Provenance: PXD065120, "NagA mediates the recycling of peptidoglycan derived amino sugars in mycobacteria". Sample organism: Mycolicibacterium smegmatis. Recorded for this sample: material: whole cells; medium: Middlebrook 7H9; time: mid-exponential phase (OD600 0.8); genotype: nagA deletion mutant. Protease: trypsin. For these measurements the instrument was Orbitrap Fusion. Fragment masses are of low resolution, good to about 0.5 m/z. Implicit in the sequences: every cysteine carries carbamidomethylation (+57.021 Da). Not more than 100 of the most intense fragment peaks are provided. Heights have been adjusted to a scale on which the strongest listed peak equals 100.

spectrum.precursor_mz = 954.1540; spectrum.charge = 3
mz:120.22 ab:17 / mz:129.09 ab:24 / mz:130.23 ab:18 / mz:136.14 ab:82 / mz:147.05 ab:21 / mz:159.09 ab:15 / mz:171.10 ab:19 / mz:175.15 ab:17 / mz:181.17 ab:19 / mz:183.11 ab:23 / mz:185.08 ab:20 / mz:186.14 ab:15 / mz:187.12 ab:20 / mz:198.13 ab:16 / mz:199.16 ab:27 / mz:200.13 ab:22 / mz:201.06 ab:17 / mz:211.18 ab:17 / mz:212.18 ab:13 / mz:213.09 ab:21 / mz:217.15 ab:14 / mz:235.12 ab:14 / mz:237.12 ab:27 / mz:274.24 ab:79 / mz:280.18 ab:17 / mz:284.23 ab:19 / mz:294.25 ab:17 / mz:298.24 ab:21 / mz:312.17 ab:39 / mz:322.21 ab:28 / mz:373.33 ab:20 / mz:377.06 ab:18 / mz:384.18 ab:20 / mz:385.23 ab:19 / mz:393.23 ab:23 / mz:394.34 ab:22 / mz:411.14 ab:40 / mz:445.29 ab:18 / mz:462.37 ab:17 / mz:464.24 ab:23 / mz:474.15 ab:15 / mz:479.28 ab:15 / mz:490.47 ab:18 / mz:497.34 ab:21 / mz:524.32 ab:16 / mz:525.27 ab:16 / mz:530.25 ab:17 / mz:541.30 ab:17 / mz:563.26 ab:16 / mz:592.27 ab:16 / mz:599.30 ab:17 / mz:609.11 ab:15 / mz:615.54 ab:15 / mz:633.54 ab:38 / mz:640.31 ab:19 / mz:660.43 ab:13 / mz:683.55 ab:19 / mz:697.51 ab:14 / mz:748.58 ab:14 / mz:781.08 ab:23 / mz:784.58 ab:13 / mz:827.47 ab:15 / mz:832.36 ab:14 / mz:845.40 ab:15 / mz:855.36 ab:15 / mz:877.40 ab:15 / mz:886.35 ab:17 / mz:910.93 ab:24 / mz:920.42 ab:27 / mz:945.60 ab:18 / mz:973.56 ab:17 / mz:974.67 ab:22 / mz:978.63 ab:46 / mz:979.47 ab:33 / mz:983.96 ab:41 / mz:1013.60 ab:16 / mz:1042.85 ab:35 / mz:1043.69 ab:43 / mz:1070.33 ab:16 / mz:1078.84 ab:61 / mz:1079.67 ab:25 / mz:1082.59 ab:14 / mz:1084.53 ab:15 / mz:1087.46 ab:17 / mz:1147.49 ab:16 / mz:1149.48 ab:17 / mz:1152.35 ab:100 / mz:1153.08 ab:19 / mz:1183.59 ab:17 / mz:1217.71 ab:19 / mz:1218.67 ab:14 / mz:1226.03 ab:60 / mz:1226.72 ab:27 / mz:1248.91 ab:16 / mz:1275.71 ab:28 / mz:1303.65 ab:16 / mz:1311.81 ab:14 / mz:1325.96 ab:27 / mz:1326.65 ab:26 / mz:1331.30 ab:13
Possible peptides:
1. LPTVFFAEGGGGRPGDTDIPTVSSLDVR | highly likely, 90%
PTMs: none
Monoisotopic mass: 2859.4403 Da
Error: -0.0 ppm
Matched intensity: 32%
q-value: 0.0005
Precursor neutral mass: 2859.440 Da
Matched peaks: Imm-F (120.22) | y1 (175.15) | a2 (183.11) | b2 (211.18) | y2 (274.24) | a3 (284.23) | b3-H2O (294.25) | b3 (312.17) | b4-H2O (393.23) | b4 (411.14) | y9 (973.56) | y20++ (978.63) | b20-H2O++ (983.96) | y21++ (1042.85) | b21++ (1043.69) | y22++ (1078.84) | y23++ (1152.35) | y11-H2O (1183.59) | y24++ (1226.03) | y26++ (1325.96)